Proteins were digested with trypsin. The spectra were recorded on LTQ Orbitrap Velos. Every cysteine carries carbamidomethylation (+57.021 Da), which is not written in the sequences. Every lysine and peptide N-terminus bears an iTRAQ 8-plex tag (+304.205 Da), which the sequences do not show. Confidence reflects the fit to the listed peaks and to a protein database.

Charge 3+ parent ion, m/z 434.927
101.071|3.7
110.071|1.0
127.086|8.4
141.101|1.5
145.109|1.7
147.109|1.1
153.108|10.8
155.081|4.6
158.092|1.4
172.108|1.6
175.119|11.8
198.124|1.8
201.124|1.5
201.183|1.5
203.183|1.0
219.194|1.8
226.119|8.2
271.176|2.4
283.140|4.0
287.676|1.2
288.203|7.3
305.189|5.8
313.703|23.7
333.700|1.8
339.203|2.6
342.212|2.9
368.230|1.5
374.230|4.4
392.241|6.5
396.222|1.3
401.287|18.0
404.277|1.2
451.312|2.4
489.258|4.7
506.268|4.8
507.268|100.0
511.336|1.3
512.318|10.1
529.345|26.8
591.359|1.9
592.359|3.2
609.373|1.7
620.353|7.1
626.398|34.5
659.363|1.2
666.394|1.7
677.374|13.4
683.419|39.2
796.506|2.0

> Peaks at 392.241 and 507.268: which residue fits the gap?
gap=115.027; residue=aspartate (D); residue mass=115.027

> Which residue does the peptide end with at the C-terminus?
Arginine, R.

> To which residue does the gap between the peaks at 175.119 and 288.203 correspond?
gap=113.084; residue=leucine or isoleucine (L/I); residue mass=113.084

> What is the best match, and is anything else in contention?
SDIGPQILR
Match confidence: 99%

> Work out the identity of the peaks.
101.07 [immonium Q]; 127.09 [GP-CO internal]; 155.08 [GP internal]; 158.09 [y1-NH3]; 175.12 [y1]; 198.12 [PQ-CO internal]; 226.12 [PQ internal]; 271.18 [y2-NH3]; 283.14 [GPQ internal]; 288.20 [y2]; 305.19 [y5-NH3(2+)]; 313.70 [y5(2+)]; 333.70 [y6-NH3(2+)]; 339.20 [PQI internal]; 342.21 [y6(2+)]; 392.24 [b1]; 396.22 [IGPQ internal]; 401.29 [y3]; 489.26 [b2-H2O]; 507.27 [b2]; 511.34 [y4-H2O]; 512.32 [y4-NH3]; 529.35 [y4]; 592.36 [a3]; 609.37 [y5-NH3]; 620.35 [b3]; 626.40 [y5]; 659.36 [b4-H2O]; 666.39 [y6-NH3]; 677.37 [b4]; 683.42 [y6]; 796.51 [y7]

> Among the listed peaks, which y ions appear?
y1, y2, y3, y4, y5, y6 and y7.

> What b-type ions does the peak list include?
b1, b2, b3 and b4.